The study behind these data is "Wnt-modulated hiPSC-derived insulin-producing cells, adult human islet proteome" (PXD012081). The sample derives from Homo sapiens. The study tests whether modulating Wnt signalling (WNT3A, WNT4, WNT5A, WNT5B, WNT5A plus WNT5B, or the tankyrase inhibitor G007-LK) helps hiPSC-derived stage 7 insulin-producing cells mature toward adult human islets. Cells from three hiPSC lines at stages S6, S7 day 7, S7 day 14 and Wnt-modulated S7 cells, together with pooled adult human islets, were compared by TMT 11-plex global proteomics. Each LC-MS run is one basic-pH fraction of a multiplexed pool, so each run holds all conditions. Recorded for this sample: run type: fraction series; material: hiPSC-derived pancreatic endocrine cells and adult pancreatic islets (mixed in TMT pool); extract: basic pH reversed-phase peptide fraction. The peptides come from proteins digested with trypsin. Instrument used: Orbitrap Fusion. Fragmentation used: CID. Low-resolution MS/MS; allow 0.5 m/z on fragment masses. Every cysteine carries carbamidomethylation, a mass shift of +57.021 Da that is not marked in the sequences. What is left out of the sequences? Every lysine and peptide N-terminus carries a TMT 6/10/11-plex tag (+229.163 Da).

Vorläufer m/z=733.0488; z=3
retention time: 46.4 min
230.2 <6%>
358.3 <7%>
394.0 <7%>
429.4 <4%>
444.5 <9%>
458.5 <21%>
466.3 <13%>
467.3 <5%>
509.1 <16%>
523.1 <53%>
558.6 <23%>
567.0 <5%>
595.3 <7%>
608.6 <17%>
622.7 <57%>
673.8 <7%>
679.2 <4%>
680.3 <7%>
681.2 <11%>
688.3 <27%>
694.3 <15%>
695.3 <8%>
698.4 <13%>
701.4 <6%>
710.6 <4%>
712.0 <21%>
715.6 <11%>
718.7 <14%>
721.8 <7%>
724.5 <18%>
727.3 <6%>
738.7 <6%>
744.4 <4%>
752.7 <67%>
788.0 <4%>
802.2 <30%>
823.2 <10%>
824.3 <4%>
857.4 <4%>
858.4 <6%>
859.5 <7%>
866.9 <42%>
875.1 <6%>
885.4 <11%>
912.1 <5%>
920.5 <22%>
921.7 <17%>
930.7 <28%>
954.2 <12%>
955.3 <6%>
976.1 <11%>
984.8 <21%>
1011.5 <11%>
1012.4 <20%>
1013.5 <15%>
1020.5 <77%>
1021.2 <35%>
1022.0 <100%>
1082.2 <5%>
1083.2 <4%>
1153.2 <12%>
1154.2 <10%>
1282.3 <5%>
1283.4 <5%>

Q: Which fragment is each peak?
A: 358.3 is b1, 394.0 is b3^2+, 429.4 is b2, 458.5 is b4^2+, 466.3 is y3, 467.3 is y3 isotope, 523.1 is b5^2+, 558.6 is b6^2+, 595.3 is y4, 622.7 is b7^2+, 688.3 is b8^2+, 694.3 is y5, 695.3 is y5 isotope, 727.3 is prec-18^3+, 752.7 is b9^2+, 802.2 is b10^2+, 823.2 is y6, 824.3 is y6 isotope, 857.4 is b11-18^2+, 866.9 is b11^2+, 885.4 is y12^2+, 920.5 is y13^2+, 930.7 is b12^2+, 954.2 is y7, 955.3 is y7 isotope, 1012.4 is b13^2+

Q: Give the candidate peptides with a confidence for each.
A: QAKEEAQMEVEQYR 0.99

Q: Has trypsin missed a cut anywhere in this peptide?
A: Uncut after K3; total 1.

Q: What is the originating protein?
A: V-type proton ATPase subunit G 2 (ATP6V1G2, O95670), residues 35 to 48.

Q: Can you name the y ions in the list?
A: y3, y4, y5, y6, y7, y12 and y13.